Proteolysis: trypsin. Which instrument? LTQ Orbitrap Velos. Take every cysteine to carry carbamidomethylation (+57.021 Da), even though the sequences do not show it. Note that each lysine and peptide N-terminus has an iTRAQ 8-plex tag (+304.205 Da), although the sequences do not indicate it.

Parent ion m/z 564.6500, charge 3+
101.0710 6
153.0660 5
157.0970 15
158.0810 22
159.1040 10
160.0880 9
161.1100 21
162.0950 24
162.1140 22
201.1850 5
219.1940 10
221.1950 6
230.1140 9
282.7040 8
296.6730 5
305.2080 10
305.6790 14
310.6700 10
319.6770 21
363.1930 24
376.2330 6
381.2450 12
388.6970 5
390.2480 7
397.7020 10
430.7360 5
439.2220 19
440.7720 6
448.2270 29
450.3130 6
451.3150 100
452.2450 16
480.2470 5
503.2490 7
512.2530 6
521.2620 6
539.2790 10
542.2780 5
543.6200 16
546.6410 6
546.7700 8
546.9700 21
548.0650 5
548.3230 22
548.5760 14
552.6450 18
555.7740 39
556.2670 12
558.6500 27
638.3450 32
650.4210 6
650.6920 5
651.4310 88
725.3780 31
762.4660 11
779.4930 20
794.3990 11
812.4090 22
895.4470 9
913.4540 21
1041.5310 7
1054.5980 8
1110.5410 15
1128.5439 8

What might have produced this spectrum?
1) M[Oxidation]SVSSTQSLK: secure, 99%

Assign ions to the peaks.
imm(Q) = 101.0710, TQ internal = 230.1140, y2++ = 282.7040, y4-H2O++ = 381.2450, y4++ = 390.2480, y5++ = 440.7720, y1 = 451.3150, b1 = 452.2450, b2-H2O = 521.2620, b2 = 539.2790, prec-H2O+++ = 558.6500, b3 = 638.3450, y3 = 651.4310, b4 = 725.3780, y4-NH3 = 762.4660, y4 = 779.4930, b5-H2O = 794.3990, b5 = 812.4090, b6-H2O = 895.4470, b6 = 913.4540, y7 = 1054.5980, b8-H2O = 1110.5410, b8 = 1128.5439

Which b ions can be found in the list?
b1, b2, b3, b4, b5, b6 and b8.

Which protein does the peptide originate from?
Cathepsin propeptide inhibitor domain-containing protein (PTTT1_LOCUS478, A0A8J9SWT6), residues 241 to 250.

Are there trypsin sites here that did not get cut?
None were missed.